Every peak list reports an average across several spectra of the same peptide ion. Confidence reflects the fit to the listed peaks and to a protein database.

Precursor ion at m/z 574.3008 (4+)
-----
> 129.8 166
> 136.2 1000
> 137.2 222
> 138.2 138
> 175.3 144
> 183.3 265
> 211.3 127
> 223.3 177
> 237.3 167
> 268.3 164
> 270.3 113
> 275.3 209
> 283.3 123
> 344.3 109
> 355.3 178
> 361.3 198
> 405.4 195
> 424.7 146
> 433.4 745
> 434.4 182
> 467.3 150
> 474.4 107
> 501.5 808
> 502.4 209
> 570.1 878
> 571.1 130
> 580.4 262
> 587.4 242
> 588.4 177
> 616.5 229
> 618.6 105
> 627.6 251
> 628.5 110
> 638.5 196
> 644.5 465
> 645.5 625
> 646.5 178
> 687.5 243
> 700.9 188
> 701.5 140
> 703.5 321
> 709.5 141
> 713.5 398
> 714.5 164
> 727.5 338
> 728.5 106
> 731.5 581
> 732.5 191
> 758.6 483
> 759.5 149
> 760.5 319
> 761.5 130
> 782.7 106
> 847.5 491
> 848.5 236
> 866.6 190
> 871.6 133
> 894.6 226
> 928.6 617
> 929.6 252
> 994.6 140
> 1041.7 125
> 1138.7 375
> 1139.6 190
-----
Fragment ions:
- 275.3: y2
- 501.5: y4
- 687.5: y6
- 344.3: y6(2+)
- 758.6: y7
- 871.6: y8
- 928.6: y9
- 700.9: y13(2+)
- 782.7: y14(2+)
- 270.3: b2
- 433.4: b3
- 587.4: b5
- 644.5: b6
- 731.5: b7
- 894.6: b8
- 405.4: a3
- 866.6: a8
- 616.5: y5 or a6
- 618.6: b11-H2O(2+) or y12-H2O(2+)
- 627.6: y12(2+) or b11(2+)
- 703.5: b13-H2O(2+) or a7
- 713.5: b7-H2O or y20(3+)
- 1041.7: b9 or y10
- 1138.7: y11 or b10-H2O
- 136.2: immonium Y
- 434.4: b3 13C
- 732.5: b7 13C
- 759.5: y7 13C
- 929.6: y9 13C
Top hit: RLYPGGSYFDPLGLAADPEKK (prob. 99%)
Molecular formula: C106H160N26O31; Theoretical neutral mass: 2293.1743 Da

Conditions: The sample was taken from Zea mays. Fragmentation type: HCD. Fragment m/z values are accurate only to about 0.5.